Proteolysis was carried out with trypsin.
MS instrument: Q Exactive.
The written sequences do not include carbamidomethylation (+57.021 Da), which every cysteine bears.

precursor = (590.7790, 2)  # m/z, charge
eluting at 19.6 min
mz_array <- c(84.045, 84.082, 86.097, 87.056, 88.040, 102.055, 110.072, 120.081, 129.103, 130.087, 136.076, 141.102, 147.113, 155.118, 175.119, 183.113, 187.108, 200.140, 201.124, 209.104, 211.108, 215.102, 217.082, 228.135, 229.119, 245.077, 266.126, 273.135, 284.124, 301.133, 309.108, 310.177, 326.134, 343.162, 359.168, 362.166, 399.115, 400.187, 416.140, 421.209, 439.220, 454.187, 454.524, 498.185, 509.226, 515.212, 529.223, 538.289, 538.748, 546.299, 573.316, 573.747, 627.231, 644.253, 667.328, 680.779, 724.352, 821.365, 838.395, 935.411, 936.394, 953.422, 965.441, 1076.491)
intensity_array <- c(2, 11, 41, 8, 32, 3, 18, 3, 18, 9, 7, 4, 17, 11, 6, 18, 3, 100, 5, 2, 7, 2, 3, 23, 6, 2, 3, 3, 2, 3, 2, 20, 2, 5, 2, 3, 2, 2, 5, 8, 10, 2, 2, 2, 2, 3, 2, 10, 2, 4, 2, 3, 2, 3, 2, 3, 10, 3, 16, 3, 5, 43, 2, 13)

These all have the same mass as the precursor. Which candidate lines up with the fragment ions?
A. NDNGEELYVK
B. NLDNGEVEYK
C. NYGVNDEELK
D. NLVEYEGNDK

Answer: B
b and y ions matched to peaks: 2 for A, 10 for B, 1 for C and 3 for D.

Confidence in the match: 0.99
Annotation:
- 84.045: imm(E-H2O)
- 84.082: imm(K-NH3)
- 86.097: imm(L/I)
- 87.056: a1
- 88.040: imm(D)
- 102.055: imm(E)
- 129.103: y1-H2O
- 130.087: y1-NH3
- 136.076: imm(Y)
- 147.113: y1
- 200.140: a2
- 201.124: LD-CO internal
- 211.108: b2-NH3
- 228.135: b2
- 229.119: LD internal
- 310.177: y2
- 326.134: b3-NH3
- 343.162: b3
- 400.187: LDNG internal
- 416.140: DNGE internal
- 421.209: y3-H2O
- 439.220: y3
- 538.289: y4
- 667.328: y5
- 724.352: y6
- 821.365: y7-NH3
- 838.395: y7
- 935.411: y8-H2O
- 936.394: y8-NH3
- 953.422: y8